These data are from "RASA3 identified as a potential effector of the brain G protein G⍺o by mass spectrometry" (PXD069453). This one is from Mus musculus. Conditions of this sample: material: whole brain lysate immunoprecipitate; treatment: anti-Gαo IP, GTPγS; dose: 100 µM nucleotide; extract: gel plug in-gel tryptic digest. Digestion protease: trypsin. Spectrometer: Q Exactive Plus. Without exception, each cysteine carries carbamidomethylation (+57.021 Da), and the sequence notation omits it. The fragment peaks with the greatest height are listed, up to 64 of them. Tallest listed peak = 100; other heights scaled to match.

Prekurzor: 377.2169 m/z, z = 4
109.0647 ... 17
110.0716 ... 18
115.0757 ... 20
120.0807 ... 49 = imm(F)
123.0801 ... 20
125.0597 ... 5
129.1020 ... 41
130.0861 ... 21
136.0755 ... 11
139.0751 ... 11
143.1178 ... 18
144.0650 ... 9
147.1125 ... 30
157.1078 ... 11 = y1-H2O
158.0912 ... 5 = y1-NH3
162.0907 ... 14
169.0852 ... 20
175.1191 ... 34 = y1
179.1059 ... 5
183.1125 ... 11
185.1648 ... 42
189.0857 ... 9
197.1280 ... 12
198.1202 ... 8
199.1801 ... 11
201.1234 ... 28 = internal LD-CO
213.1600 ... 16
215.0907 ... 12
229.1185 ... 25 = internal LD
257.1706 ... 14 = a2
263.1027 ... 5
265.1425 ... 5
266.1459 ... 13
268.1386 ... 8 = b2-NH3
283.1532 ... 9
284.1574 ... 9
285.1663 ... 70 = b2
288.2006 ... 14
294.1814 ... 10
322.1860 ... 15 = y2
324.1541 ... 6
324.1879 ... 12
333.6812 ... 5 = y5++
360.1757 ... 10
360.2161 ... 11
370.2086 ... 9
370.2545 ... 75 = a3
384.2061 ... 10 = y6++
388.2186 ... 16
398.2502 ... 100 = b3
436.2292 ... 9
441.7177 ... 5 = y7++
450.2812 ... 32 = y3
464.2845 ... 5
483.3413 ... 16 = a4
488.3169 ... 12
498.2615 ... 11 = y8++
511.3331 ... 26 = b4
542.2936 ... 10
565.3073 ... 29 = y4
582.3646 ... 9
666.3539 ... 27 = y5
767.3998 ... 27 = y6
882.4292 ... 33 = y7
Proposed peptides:
  RQLLLDTTDKFR: confident, 99%
Modifications: none; Formula: C66H112N20O20; Mass error: +1.5 ppm; Explained intensity: 54%; Bonds covered: 10 of 11; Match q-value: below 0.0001; Taxon: Mus musculus; Precursor neutral mass: 1504.838 Da; Order not shown by the fragments: R1-Q2